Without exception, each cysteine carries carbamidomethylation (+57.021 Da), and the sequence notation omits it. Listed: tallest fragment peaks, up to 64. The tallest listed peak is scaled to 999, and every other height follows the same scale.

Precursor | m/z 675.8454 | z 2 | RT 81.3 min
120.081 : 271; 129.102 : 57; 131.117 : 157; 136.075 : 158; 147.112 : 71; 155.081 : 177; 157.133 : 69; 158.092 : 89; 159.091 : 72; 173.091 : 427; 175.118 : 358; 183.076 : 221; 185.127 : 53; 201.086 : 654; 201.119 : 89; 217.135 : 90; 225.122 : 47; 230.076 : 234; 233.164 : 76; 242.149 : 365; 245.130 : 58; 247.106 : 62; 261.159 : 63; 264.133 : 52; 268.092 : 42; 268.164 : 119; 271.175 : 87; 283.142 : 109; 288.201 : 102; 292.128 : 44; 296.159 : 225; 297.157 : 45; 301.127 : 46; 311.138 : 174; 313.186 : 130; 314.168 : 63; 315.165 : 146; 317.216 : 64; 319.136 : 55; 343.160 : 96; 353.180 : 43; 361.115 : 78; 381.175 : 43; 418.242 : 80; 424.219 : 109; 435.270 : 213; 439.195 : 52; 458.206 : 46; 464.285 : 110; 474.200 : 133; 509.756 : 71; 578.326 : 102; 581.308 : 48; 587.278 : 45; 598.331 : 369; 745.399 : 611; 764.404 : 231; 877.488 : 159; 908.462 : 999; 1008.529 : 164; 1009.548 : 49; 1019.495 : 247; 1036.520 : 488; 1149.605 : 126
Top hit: GGDIMIWNFGIK (98%)
PTMs: none; Precursor error: -2.9 ppm; Matched intensity: 19%; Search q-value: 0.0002; Measured neutral mass: 1349.676 Da; Residues whose order the peaks leave open: G1-D3, G10-I11
Fragment ions: 120.08 [imm F], 129.10 [y1-H2O], 147.11 [y1], 159.09 [imm W], 230.08 [b3], 315.17 [a4], 317.22 [y3], 343.16 [b4], 464.29 [y4], 474.20 [b5], 578.33 [y5], 587.28 [b6], 764.40 [y6], 877.49 [y7], 1008.53 [y8]
Likely co-fragmented peptide: EALQYFYFLR (2+, m/z 675.35): 175.12 [y1], 201.09 [b2], 288.20 [y2], 314.17 [b3], 435.27 [y3], 598.33 [y4], 745.40 [y5], 908.46 [y6], 1036.52 [y7], 1149.61 [y8]

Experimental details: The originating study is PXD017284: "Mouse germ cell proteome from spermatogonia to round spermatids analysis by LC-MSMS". In terms of species, the sample is from Mus musculus. Lysis in urea/thiourea/SDS buffer, DTT reduction, IAM alkylation, trypsin digestion; high-pH reversed-phase fractionation into five fractions; Ultimate 3000 nanoLC with Q Exactive HF data-dependent MS/MS. For digestion, trypsin was used. Instrument and fragmentation method: Q Exactive HF, HCD.